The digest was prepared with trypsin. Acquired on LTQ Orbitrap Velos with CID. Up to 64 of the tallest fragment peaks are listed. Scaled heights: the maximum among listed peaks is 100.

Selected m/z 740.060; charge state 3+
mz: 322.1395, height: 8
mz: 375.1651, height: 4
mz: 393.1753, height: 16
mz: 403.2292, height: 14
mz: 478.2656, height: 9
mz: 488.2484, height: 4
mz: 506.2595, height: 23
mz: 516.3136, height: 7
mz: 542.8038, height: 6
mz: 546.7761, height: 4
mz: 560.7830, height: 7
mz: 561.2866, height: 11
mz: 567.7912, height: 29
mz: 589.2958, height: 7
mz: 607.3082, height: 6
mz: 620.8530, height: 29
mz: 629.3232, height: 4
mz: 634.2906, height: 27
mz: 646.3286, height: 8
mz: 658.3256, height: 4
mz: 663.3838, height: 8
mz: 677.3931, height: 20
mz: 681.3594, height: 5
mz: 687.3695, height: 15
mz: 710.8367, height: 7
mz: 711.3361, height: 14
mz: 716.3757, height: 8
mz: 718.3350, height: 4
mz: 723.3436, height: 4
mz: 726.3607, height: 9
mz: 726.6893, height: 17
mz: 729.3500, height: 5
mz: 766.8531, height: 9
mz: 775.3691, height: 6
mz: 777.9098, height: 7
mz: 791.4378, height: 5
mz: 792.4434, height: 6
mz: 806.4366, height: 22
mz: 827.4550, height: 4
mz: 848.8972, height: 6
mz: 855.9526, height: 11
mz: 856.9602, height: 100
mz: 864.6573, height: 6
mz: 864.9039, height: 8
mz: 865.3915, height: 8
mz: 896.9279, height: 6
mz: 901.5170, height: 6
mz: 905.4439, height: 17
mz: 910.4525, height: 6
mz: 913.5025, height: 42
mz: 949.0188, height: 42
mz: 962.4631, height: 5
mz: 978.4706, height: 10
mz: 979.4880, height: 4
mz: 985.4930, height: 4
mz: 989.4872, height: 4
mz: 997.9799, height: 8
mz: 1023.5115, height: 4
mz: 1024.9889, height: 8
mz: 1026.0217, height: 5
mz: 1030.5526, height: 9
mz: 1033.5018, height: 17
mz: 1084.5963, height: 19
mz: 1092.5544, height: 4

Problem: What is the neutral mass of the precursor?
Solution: Evaluating 3 × (m/z − 1.00728) gives 2217.158 Da.

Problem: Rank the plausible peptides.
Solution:
1) TGYAITEEIRPETLQEIVR - firm

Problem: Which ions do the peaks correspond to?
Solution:
* 856.9602 = y14 2+
* 913.5025 = y15 2+
* 949.0188 = y16 2+
* 567.7912 = b10 2+
* 620.8530 = y10 2+
* 506.2595 = b5
* 806.4366 = y13 2+
* 677.3931 = y11 2+
* 1084.5963 = y9
* 393.1753 = b4
* 687.3695 = y17 3+
* 978.4706 = b9
* 1030.5526 = y17 2+
* 478.2656 = a5
* 322.1395 = b3
* 865.3915 = b8
* 516.3136 = y4
* 589.2958 = b6-H2O
* 542.8038 = y9 2+
* 607.3082 = b6
* 488.2484 = b5-H2O
* 718.3350 = b7-H2O
* 375.1651 = b4-H2O